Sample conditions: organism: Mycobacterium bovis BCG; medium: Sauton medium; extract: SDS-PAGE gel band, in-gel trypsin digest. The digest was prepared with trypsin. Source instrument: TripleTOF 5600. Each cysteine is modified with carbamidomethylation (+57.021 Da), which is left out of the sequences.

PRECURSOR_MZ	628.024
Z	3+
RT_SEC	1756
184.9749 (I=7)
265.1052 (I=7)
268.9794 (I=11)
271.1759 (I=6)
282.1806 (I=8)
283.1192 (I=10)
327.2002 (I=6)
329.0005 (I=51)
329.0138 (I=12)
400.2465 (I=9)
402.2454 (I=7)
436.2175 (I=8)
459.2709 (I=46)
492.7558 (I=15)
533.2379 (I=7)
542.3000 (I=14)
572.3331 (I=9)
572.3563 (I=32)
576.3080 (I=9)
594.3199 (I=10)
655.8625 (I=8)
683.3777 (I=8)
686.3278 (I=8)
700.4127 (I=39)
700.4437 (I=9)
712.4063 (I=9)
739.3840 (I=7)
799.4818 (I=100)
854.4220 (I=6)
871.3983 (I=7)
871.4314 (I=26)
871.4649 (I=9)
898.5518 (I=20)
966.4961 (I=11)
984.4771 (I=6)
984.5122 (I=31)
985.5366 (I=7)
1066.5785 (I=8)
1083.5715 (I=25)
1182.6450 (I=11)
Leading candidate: PAIGPGTYNLVVQLGNLR
Match probability: 0.99
Formula: C85H140N24O24
Share of listed intensity explained: 65%
Bond coverage: 9 of 17
Neutral mass: 1881.050 Da
Fragment assignments: 271.1759 [y2-NH3], 282.1806 [b3], 327.2002 [NLV internal], 400.2465 [y7²⁺], 402.2454 [y3], 459.2709 [y4], 533.2379 [PGTYN internal], 572.3563 [y5], 576.3080 [b7-H2O], 594.3199 [b7], 683.3777 [y6-NH3], 700.4127 [y6], 739.3840 [b8-H2O], 799.4818 [y7], 871.4314 [b9], 898.5518 [y8], 966.4961 [b10-H2O], 984.5122 [b10], 1083.5715 [b11], 1182.6450 [b12]